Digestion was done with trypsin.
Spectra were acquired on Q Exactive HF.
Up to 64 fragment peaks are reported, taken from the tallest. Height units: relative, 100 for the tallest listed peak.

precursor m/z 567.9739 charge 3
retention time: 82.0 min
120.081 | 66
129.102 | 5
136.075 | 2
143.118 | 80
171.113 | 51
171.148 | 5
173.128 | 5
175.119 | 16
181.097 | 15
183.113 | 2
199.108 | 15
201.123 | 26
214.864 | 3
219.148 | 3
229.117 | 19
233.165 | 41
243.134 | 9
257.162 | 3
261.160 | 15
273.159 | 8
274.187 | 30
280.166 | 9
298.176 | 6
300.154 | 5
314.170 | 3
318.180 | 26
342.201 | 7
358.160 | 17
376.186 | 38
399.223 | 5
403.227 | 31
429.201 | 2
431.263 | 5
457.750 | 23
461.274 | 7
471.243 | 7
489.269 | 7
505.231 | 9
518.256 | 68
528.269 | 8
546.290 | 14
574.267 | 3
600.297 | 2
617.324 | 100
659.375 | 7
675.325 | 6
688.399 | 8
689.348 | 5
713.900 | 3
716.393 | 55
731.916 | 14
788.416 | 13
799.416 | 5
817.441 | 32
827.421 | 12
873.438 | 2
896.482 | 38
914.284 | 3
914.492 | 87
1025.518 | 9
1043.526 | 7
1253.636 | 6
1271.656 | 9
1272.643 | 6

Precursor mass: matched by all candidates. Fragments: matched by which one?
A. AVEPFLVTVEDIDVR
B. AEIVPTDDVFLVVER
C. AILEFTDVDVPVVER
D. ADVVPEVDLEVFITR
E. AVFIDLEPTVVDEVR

Candidate E. Matching the b and y ions to the spectrum gives 5 for A, 5 for B, 2 for C, 1 for D and 17 for E.

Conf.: almost certain, 99%
Peak assignments: [(120.081, "imm. F"), (143.118, "a2"), (171.113, "b2"), (173.128, "internal TV-CO"), (175.119, "y1"), (181.097, "internal PT-H2O"), (183.113, "internal TV-H2O"), (199.108, "internal PT"), (201.123, "internal TV"), (229.117, "internal ID"), (233.165, "internal FI-CO"), (243.134, "internal LE"), (257.162, "y2-NH3"), (261.160, "internal FI"), (274.187, "y2"), (280.166, "internal PTV-H2O"), (298.176, "internal PTV"), (314.170, "internal VVD"), (318.180, "b3"), (342.201, "internal IDL"), (358.160, "internal DLE"), (376.186, "internal FID"), (403.227, "y3"), (431.263, "b4"), (457.750, "y8²⁺"), (471.243, "internal IDLE"), (489.269, "internal FIDL"), (518.256, "y4"), (546.290, "b5"), (600.297, "y5-NH3"), (617.324, "y5"), (659.375, "b6"), (716.393, "y6"), (788.416, "b7"), (817.441, "y7"), (896.482, "y8-H2O"), (914.492, "y8"), (1025.518, "y9-H2O"), (1043.526, "y9"), (1253.636, "y11-H2O"), (1271.656, "y11")]